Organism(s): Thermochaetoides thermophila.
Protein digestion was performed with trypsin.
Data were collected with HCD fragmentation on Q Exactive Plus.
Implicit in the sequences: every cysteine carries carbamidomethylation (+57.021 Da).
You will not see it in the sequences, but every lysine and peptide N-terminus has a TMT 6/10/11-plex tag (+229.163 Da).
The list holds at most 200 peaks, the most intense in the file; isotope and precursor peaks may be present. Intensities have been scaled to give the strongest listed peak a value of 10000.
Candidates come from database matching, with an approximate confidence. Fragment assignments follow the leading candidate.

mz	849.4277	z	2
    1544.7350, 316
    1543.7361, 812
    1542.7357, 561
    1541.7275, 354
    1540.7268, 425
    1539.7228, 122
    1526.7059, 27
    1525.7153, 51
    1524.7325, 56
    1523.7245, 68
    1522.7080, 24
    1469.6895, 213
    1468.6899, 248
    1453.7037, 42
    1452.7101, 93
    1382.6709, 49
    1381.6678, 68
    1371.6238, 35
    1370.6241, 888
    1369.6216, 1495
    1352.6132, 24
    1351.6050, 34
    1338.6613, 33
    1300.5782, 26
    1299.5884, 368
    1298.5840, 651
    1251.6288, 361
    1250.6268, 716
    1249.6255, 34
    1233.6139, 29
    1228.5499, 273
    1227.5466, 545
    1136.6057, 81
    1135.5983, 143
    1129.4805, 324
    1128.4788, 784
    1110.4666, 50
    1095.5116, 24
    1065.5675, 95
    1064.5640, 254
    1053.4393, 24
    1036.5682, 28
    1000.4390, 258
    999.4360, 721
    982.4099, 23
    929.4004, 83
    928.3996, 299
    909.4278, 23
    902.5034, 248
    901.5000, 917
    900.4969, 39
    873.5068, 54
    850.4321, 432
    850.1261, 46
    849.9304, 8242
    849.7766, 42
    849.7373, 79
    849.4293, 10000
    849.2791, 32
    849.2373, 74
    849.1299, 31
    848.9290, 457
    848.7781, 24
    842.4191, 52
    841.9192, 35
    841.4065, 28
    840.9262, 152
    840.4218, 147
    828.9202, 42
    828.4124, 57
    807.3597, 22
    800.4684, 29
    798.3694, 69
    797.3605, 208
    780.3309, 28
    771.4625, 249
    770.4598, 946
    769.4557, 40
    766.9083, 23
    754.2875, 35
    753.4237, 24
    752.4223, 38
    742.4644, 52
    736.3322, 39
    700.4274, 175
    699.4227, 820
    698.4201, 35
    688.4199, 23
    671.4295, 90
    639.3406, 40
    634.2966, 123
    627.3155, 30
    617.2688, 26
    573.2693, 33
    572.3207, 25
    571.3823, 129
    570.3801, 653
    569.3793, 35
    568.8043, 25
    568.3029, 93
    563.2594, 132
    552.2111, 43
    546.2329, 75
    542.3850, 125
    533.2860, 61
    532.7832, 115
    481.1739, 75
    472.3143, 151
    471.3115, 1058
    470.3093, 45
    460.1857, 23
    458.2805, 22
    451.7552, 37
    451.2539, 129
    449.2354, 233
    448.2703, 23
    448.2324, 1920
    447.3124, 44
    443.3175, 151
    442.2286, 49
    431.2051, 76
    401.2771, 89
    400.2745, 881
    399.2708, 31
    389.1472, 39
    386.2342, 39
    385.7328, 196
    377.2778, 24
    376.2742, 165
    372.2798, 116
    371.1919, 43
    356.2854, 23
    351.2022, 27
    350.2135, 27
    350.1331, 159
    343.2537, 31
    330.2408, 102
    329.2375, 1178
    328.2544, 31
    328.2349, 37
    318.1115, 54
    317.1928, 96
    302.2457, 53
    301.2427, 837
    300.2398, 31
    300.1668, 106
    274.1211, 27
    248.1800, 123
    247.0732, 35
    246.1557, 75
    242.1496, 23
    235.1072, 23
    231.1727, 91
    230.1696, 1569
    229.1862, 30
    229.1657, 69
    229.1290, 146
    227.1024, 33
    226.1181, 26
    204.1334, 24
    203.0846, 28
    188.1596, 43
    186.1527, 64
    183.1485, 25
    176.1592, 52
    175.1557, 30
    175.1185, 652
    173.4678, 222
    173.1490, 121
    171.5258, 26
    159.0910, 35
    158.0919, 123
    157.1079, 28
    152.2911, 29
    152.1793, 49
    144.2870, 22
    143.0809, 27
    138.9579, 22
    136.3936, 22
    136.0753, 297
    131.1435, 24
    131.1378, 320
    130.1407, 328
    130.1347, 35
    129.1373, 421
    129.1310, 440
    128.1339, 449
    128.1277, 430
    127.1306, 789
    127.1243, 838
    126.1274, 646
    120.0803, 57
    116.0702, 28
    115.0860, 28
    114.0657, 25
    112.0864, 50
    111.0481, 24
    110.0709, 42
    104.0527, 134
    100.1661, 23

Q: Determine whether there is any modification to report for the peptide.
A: The answer is no.

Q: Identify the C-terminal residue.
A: The residue is arginine (R).

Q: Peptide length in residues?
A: Peptide length = 14 residues.

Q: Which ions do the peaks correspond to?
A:
175.1185  y1
246.1557  y2
317.1928  y3
448.2324  y4
563.2594  y5
634.2966  y6
797.3605  y7
928.3996  y8
999.4360  y9
1128.4788  y10
1227.5466  y11
1298.5840  y12
1369.6216  y13
329.2375  b1
400.2745  b2
471.3115  b3
570.3801  b4
699.4227  b5
770.4598  b6
901.5000  b7
1064.5640  b8
1135.5983  b9
1250.6268  b10
1381.6678  b11
1452.7101  b12
157.1079  y1-H2O
158.0919  y1-NH3
229.1290  y2-NH3
300.1668  y3-NH3
431.2051  y4-NH3
546.2329  y5-NH3
617.2688  y6-NH3
780.3309  y7-NH3
982.4099  y9-NH3
1110.4666  y10-H2O
1351.6050  y13-H2O
301.2427  a1
372.2798  a2
443.3175  a3
542.3850  a4
671.4295  a5
742.4644  a6
873.5068  a7
1036.5682  a8
840.4218  precursor-H2O²⁺
849.4293  precursor²⁺
115.0860  AA-CO internal
143.0809  AA internal
203.0846  AM internal
235.1072  YA internal
242.1496  AAV internal
247.0732  DM internal
274.1211  MAA internal
318.1115  ADM internal
350.1331  YAD internal
371.1919  AAVE internal
389.1472  ADMA internal
481.1739  MYAD internal
104.0527  immonium M
112.0864  immonium R-NH3
136.0753  immonium Y
230.1696  cleaved tag
126.1274  reporter
127.1243  reporter
127.1306  reporter
128.1277  reporter
128.1339  reporter
129.1310  reporter
129.1373  reporter
130.1347  reporter
130.1407  reporter
131.1378  reporter
131.1435  reporter
231.1727  cleaved tag+i
302.2457  a1+i
330.2408  b1+i
401.2771  b2+i
449.2354  y4+i
472.3143  b3+i
571.3823  b4+i
700.4274  b5+i
771.4625  b6+i
798.3694  y7+i
840.9262  precursor-H2O²⁺+i
849.9304  precursor²⁺+i
850.4321  precursor²⁺+2i
902.5034  b7+i
929.4004  y8+i
1000.4390  y9+i
1065.5675  b8+i
1129.4805  y10+i
1136.6057  b9+i
1228.5499  y11+i
1251.6288  b10+i
1299.5884  y12+i
1352.6132  y13-H2O+i
1370.6241  y13+i
1371.6238  y13+2i
1382.6709  b11+i
1453.7037  b12+i

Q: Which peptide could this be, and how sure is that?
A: VAAVEAMYADMAAR
Chance of being right: 0.99

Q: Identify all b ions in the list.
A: b1, b2, b3, b4, b5, b6, b7, b8, b9, b10, b11 and b12.

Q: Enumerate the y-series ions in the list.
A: y1, y2, y3, y4, y5, y6, y7, y8, y9, y10, y11, y12 and y13.